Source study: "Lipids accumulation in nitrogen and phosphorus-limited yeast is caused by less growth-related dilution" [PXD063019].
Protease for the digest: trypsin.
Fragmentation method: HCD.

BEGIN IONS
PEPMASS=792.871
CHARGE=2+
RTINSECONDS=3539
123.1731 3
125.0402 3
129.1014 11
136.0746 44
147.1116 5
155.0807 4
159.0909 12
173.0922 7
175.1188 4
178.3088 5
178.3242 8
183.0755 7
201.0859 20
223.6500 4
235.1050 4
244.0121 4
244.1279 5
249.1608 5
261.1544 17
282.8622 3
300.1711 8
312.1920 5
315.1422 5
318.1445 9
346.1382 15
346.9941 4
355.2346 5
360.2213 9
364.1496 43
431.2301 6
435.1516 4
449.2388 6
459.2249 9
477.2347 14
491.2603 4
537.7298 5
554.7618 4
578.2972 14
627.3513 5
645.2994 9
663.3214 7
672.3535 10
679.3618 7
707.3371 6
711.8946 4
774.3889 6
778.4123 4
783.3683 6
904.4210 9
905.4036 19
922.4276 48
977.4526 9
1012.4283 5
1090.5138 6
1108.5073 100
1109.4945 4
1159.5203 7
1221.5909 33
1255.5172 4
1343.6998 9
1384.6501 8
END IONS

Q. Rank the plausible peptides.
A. EAYLWQSESMVNK
ID confidence: very high, 99%
Competing matches: none found

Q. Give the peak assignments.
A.
mz,ion
1108.5073,y9
922.4276,y8
136.0746,immonium Y
364.1496,b3
1221.5909,y10
201.0859,b2
905.4036,y8-NH3
261.1544,y2
346.1382,b3-H2O
477.2347,b4
578.2972,y5
159.0909,immonium W
129.1014,y1-H2O
318.1445,int. SMV
645.2994,b5-H2O
360.2213,y3
904.4210,y8-H2O
459.2249,b4-H2O
300.1711,int. LW
1384.6501,y11
663.3214,b5
173.0922,a2
183.0755,b2-H2O
449.2388,a4
1090.5138,y9-H2O
707.3371,y6
147.1116,y1
315.1422,int. WQ
244.1279,y2-NH3
435.1516,int. SESM
491.2603,y4
554.7618,y9(2+)
235.1050,int. AY

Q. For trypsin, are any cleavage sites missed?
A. Missed cleavages: none.